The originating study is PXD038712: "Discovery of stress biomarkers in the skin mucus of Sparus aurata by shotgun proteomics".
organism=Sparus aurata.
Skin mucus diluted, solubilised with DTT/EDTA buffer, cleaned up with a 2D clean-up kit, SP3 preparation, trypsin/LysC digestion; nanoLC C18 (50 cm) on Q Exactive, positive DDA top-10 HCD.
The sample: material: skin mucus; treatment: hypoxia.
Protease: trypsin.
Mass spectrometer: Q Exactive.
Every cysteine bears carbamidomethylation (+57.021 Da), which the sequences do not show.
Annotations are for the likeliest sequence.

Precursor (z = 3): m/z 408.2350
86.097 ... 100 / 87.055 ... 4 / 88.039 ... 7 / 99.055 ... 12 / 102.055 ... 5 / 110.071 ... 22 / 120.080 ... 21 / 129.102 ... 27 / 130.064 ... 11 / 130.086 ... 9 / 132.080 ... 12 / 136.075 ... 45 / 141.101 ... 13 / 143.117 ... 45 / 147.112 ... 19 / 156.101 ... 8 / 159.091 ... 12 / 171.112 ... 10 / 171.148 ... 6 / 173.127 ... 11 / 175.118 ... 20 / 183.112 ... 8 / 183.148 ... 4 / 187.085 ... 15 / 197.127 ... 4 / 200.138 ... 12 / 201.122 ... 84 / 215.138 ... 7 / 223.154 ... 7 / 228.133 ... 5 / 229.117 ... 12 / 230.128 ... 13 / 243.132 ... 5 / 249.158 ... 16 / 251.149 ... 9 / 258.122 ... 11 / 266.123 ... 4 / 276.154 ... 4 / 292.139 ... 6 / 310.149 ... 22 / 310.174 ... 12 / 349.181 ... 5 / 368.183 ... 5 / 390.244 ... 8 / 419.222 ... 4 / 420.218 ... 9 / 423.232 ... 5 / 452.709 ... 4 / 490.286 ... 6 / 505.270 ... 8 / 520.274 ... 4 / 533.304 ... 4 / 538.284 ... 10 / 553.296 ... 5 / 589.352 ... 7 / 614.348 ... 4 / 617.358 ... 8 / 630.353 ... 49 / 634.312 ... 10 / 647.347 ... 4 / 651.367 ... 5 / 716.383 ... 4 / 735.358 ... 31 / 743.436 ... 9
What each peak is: 175.118 -> y1, 349.181 -> y3, 420.218 -> y4, 533.304 -> y5, 630.353 -> y6, 743.436 -> y7, 171.112 -> b2, 143.117 -> a2, 292.139 -> ATH-H2O internal, 310.149 -> ATH internal, 423.232 -> ATHL internal, 86.097 -> imm. L/I, 110.071 -> imm. H
Putative peptide: AVATHLPLASSR, very strong, 99%
Formula: C53H91N17O16
Explained intensity: 34%
Cleavages seen: 7 of 11
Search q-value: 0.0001
Residues whose order the peaks leave open: A1-V2, A3-H5
Probably co-isolated: DIAWTEDSKR [z=3] - 229.117 -> b2, 390.244 -> y3, 505.270 -> y4, 634.312 -> y5, 735.358 -> y6